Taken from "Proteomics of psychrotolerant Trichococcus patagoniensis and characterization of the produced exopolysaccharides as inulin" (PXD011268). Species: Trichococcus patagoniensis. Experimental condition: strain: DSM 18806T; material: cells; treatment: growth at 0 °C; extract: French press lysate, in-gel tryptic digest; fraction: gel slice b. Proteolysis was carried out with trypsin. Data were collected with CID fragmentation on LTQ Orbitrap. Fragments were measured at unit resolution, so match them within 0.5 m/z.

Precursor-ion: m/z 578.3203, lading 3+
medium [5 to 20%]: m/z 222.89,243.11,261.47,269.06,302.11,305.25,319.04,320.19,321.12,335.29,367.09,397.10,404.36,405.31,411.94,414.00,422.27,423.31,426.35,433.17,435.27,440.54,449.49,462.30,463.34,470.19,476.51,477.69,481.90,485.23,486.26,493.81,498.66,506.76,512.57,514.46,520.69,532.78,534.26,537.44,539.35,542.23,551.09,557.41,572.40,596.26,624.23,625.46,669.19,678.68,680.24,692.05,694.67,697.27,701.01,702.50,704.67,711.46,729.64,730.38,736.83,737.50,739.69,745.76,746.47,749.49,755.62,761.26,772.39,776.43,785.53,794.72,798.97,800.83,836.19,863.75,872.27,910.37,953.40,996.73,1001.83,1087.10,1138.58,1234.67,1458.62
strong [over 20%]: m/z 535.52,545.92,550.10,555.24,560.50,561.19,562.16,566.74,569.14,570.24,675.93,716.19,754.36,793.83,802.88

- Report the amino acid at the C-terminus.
  Lysine (K).

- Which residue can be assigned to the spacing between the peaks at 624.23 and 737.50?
  Difference 113.27, in line with leucine or isoleucine (L/I) (residue mass 113.08).

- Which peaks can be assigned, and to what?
  624.23,y5
737.50,y6
520.69,y9++
569.14,y10++
669.19,y12++
697.27,y13++
754.36,y14++
802.88,y15++
535.52,y15+++
397.10,b4
596.26,b6
449.49,b9++
996.73,b10
498.66,b10++
555.24,b11++
1458.62,b14
730.38,b14++
793.83,b15++
572.40,p-H2O+++

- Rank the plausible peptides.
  {"KPNGAKPGFVIYEGQK": 0.99}

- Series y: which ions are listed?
  y5, y6, y9, y10, y12, y13, y14 and y15.

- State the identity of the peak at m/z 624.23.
  m/z 624.23 is identified as y5, representing the last 5 residues (YEGQK), charge 1+.

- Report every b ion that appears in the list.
  b4, b6, b9, b10, b11, b14 and b15.